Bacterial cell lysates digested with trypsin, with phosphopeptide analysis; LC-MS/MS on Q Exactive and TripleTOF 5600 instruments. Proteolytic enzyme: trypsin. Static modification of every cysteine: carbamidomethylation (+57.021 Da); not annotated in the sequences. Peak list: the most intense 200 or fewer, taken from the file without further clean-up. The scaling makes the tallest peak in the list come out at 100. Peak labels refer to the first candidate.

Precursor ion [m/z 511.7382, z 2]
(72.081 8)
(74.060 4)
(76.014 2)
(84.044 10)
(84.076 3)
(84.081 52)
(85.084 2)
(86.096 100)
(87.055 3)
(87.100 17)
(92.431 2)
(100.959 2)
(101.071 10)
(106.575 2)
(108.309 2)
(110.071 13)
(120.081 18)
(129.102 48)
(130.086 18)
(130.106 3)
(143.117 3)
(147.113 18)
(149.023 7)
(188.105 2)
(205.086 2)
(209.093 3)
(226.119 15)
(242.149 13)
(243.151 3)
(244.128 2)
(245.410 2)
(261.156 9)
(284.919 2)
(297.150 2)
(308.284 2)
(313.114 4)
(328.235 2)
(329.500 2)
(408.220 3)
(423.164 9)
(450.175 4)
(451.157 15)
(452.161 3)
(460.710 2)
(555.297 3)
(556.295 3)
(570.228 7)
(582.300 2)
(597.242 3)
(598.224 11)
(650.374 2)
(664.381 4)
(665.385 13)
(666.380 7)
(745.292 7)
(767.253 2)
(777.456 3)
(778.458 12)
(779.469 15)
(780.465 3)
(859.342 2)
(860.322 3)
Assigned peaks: 84.081 = imm K-NH3, 129.102 = y1-H2O, 120.081 = imm F, 130.086 = y1-NH3, 147.113 = y1, 451.157 = b4-NH3, 110.071 = imm H, 598.224 = b5-NH3, 101.071 = a1, 84.044 = imm Q-NH3, 261.156 = y2, 745.292 = b6-NH3, 313.114 = b3-H2O, 450.175 = b4-H2O, 597.242 = b5-H2O, 555.297 = y4, 408.220 = y3, 87.055 = imm N, 130.106 = y1-H2O isotope, 452.161 = b4-NH3 isotope, 859.342 = b7-NH3, 188.105 = a2, 244.128 = y2-NH3, 85.084 = imm K-NH3 isotope
Ranking: {"QSDHFFNK": "98%"}
Modifications: none
Chemical formula: C46H63N13O14
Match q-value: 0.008
Residues the ladder does not order: Q1-H4